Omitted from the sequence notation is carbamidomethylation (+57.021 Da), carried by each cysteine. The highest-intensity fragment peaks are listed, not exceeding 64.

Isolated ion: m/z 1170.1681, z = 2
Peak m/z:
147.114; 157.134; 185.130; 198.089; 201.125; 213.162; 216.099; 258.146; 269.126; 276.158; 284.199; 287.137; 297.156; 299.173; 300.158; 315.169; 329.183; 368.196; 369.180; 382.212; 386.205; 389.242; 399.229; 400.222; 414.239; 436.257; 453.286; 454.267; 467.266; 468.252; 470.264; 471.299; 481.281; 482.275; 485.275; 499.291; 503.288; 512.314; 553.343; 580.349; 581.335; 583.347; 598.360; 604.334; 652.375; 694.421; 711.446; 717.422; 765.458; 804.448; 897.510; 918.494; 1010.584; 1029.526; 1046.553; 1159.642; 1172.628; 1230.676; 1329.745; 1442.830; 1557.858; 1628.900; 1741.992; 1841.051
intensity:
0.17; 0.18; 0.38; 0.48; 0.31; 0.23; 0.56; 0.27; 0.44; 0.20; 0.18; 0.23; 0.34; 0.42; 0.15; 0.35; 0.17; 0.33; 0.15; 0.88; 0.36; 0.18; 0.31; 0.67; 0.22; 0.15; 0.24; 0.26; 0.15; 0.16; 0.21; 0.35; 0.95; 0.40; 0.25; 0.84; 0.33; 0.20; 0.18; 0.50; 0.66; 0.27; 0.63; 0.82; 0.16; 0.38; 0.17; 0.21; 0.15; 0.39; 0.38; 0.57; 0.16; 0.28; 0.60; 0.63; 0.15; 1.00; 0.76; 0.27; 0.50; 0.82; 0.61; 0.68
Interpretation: LANTVVIADIVALQNSITNLEK
Match confidence: 99%
Formula: C103H179N27O34; Theoretical neutral mass: 2338.3108 Da; Error: +4.6 ppm; Share of listed intensity explained: 87%; Bonds covered: 20 of 21; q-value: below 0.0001; Protein match: Uncharacterized protein (CAALFM_C502580WA, Q5AGA8); Organism: Candida albicans; Order not fixed by the main ion series: L1-A2
Peaks accounted for: 147.114 y1, 157.134 a2, 185.130 b2, 198.089 internal NT-H2O, 201.125 internal TV, 213.162 internal VI, 216.099 internal NT, 258.146 y2-H2O, 269.126 internal ANT-H2O, 276.158 y2, 284.199 internal VIA, 287.137 internal ANT, 297.156 internal NTV-H2O, 299.173 b3, 300.158 internal IAD, 315.169 internal NTV, 329.183 internal ITN, 382.212 b4-H2O, 386.205 internal ANTV, 389.242 y3, 399.229 internal VIAD, 400.222 b4, 414.239 internal NTVV, 471.299 a5, 481.281 b5-H2O, 485.275 y4-H2O, 499.291 b5, 503.288 y4, 580.349 b6-H2O, 581.335 b6-NH3, 598.360 b6, 604.334 y5, 694.421 b7-NH3, 711.446 b7, 717.422 y6, 765.458 b8-NH3, 804.448 y7, 897.510 b9, 918.494 y8, 1029.526 y9-NH3, 1046.553 y9, 1159.642 y10, 1230.676 y11, 1329.745 y12, 1442.830 y13, 1557.858 y14, 1628.900 y15, 1741.992 y16, 1841.051 y17

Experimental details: The sample derives from Candida albicans. Recorded for this sample: material: isolated mitochondria; extract: FASP trypsin digest. Peptides were generated by digestion with trypsin. These are HCD spectra acquired on LTQ Orbitrap Elite.